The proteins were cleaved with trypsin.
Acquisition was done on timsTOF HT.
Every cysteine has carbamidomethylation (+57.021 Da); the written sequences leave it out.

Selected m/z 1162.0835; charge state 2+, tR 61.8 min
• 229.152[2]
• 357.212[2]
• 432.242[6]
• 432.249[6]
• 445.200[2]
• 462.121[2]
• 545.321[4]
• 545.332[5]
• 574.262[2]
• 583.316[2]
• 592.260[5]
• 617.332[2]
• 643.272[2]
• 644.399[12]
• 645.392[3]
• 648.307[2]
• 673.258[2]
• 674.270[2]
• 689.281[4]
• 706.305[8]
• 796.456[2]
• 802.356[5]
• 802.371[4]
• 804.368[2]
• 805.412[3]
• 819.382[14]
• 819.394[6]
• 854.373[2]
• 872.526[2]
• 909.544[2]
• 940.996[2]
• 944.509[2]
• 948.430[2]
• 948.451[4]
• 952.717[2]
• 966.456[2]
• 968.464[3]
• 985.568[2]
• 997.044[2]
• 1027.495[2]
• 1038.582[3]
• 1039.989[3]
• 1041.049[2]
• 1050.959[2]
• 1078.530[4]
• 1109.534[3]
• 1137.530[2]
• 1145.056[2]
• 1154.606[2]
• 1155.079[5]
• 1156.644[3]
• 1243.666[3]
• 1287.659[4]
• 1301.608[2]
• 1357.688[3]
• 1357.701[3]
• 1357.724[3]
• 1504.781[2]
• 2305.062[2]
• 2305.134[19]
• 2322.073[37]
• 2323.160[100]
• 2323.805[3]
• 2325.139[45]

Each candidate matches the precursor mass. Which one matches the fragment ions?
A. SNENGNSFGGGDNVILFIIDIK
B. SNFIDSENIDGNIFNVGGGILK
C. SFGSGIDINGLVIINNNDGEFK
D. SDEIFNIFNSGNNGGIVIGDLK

D = SDEIFNIFNSGNNGGIVIGDLK. Matches (b and y ions) = 0 for A, 0 for B, 2 for C and 13 for D.

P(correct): 99%
Identified fragments: 432.242 -> y4+, 545.332 -> y5+, 644.399 -> y6+, 985.568 -> y10+, 1156.644 -> y12+, 1243.666 -> y13+, 1357.701 -> y14+, 1504.781 -> y15+, 445.200 -> b4+, 592.260 -> b5+, 706.305 -> b6+, 819.394 -> b7+, 966.456 -> b8+, 357.212 -> y3-H2O+, 574.262 -> b5-H2O+, 689.281 -> b6-NH3+, 802.356 -> b7-NH3+, 948.451 -> b8-H2O+, 2323.160 -> prec+